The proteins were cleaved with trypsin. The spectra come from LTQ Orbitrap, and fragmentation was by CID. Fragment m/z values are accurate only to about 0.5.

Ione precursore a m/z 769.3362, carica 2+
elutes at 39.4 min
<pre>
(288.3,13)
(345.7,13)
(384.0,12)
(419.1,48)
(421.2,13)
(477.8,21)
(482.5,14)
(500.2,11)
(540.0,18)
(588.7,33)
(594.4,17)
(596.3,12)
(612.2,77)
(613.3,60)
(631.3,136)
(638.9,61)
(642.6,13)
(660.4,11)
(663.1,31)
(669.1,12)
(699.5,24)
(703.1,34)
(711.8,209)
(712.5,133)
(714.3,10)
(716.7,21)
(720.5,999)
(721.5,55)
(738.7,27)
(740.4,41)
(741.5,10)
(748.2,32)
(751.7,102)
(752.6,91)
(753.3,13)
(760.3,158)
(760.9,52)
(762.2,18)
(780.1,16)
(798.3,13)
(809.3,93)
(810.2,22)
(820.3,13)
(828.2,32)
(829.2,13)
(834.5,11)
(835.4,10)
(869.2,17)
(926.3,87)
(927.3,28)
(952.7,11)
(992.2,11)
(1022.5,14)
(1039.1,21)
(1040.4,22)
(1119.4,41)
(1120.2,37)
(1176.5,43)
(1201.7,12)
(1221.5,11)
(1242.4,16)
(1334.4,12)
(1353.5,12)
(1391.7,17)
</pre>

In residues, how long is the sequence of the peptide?
Its length is 14 residues.

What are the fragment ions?
419.1 y4
631.3 y6
926.3 y9
1176.5 y11
588.7 y11^2
711.8 y13^2
612.2 b5
740.4 b7
1119.4 b10
828.2 y9-H3PO4
663.1 y13-H3PO4^2
809.3 b8-H3PO4
720.5 precursor-H3PO4^2
760.3 precursor-H2O^2
741.5 b7 isotope
810.2 b8-H3PO4 isotope
829.2 y9-H3PO4 isotope
927.3 y9 isotope
1120.2 b10 isotope

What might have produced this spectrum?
{"DFVHLGAS[Phospho]PDTNGK": "99%"}

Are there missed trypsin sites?
Zero missed sites.

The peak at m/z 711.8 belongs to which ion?
m/z 711.8 = y13^2; the last 13 residues (FVHLGASPDTNGK), charge 2+.

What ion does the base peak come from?
The peak at m/z 720.5 is the ion precursor-H3PO4^2, which here means the whole peptide after loss of phosphoric acid.

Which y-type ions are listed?
y4, y6, y9, y11 and y13.